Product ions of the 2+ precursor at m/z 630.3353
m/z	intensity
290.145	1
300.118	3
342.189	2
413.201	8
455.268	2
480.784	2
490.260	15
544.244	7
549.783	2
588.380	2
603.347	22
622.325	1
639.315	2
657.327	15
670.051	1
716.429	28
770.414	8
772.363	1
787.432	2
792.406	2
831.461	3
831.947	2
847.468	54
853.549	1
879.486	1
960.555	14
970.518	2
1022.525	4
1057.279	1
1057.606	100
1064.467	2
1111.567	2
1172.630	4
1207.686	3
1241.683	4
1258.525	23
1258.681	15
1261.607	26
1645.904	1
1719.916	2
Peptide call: SDPIMLLK[Lactyl]DR
Posterior probability: 90%
Lower-ranked matches: -
Modified residues: lactylation on K8
Monoisotopic mass: 1258.6591 Da
Cleavages seen: 8 of 9
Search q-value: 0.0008
From protein: Pyruvate dehydrogenase E1 component subunit alpha, somatic form, mitochondrial (Pdha1, P35486)
Order not fixed by the main ion series: D9-R10
Fragment annotation: y2 (290.145); b3 (300.118); b4 (413.201); internal PIML (455.268); y7(2+) (480.784); y3 (490.260); b5 (544.244); y4 (603.347); b6-H2O (639.315); b6 (657.327); y5 (716.429); b7 (770.414); y6 (847.468); y7 (960.555); b8 (970.518); y8 (1057.606); y9 (1172.630)

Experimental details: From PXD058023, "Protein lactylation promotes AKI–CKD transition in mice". The sample was taken from Mus musculus. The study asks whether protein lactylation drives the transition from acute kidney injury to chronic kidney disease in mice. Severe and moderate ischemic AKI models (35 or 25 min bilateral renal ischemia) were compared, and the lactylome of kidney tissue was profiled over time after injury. Experimental condition: material: kidney. Enzyme used for proteolysis: trypsin. MS/MS acquired on timsTOF Pro. Charge deconvolution was applied to those fragments whose charge was readable.